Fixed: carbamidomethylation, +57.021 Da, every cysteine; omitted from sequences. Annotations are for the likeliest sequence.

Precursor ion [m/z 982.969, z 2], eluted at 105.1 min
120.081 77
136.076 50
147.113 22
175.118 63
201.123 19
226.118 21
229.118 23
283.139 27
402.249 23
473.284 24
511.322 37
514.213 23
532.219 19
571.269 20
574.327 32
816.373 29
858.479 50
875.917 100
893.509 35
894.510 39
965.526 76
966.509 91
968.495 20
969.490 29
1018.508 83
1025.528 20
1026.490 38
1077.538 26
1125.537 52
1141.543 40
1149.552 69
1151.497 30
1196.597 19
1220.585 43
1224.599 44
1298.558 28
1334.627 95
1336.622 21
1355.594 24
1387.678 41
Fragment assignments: y1 +R 175.118; y3 +QV 402.249; y4 +A 473.284; y5 +T 574.327; y8 +GNL 858.479; y9 +C 1018.508; y10 +M 1149.552; y11 +A 1220.585; y12 +N 1334.627; b2 +DL 229.118; b5 +TDS 532.219; b8 +VNA 816.373; b5-H2O 514.213; a2 201.123
Possible peptides: {"DLTDSVNAMCGNLTAQVR": "90%"}
Calculated monoisotopic mass: 1963.9092 Da; Bond coverage: 11 of 17; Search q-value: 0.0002; Precursor neutral mass: 1963.923 Da; Order not fixed by the main ion series: D1-L2, T3-S5, G11-L13, Q16-V17

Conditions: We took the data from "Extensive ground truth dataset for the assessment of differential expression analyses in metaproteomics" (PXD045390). Protease: trypsin. Mass spectrometer Orbitrap Exploris 480, fragmentation HCD.